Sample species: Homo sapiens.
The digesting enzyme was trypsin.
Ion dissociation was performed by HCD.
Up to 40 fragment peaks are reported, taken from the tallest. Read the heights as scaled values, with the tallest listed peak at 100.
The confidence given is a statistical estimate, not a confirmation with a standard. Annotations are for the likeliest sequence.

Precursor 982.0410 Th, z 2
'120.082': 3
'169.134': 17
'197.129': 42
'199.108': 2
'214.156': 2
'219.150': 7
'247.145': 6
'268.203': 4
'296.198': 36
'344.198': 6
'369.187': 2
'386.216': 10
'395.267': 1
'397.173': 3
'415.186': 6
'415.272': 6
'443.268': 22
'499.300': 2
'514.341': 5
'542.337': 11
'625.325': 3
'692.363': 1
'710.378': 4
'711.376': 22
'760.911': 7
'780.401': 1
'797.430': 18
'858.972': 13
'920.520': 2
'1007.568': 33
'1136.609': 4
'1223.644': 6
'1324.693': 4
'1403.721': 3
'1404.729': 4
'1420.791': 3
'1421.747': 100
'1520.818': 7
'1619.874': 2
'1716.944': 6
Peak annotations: 120.082 (immonium F) | 169.134 (internal VP-CO) | 197.129 (internal VP) | 199.108 (internal PT) | 219.150 (a2) | 247.145 (b2) | 296.198 (internal VPV) | 344.198 (b3) | 369.187 (y3-NH3) | 386.216 (y3) | 395.267 (internal VPVV) | 415.186 (internal PTSQ[+0.9840]) | 415.272 (a4) | 443.268 (b4) | 499.300 (y4) | 514.341 (a5) | 542.337 (b5) | 625.325 (internal PTSQ[+0.9840]PI) | 711.376 (y13 2+) | 760.911 (y14 2+) | 780.401 (y7-NH3) | 797.430 (y7) | 858.972 (y16 2+) | 1007.568 (y9) | 1136.609 (y10) | 1223.644 (y11) | 1324.693 (y12) | 1404.729 (y13-NH3) | 1421.747 (y13) | 1520.818 (y14) | 1619.874 (y15) | 1716.944 (y16)
ID: FVPVVPTSQ[+0.9840]PIPSNIPNR (0.99)
Bonds covered: 11 of 17 | From protein: E3 ubiquitin-protein ligase RNF166 (RNF166, Q96A37) | Position in protein: 130-147 | Order taken from the database: F1-V2, P10-I11, P12-N14, P16-R18